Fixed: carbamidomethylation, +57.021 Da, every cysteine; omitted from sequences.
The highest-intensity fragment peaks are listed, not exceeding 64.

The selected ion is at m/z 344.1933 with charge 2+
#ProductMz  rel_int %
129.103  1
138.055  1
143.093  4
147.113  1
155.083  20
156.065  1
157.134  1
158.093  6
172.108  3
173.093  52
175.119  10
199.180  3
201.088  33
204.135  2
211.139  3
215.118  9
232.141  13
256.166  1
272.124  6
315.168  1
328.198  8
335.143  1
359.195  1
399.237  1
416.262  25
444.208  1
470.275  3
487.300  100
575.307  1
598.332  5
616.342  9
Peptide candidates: {"AEAALGR": "99%"}
Mods: none
Formula: C28H50N10O10
Bonds covered: 5 of 6
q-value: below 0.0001
Species: Brucella abortus
Precursor neutral mass: 686.372 Da
Stretches of unproven order: A4-L5
Peak labels: y1 +R = 175.12, y2 +G = 232.14, y4 +AL = 416.26, y5 +A = 487.30, y6 +E = 616.34, b2 +AE = 201.09, b3 +A = 272.12, y1-NH3 = 158.09, y3-NH3 = 328.20, y4-NH3 = 399.24, y5-NH3 = 470.28, y6-H2O = 598.33, a2 = 173.09, internal-AAL = 256.17

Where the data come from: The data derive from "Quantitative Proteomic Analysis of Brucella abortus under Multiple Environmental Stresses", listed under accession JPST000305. The sample was obtained from Brucella abortus. Recorded for this sample: strain: 104-M; material: cells. The peptides result from digestion with trypsin. Mass spectrometer used: Q Exactive.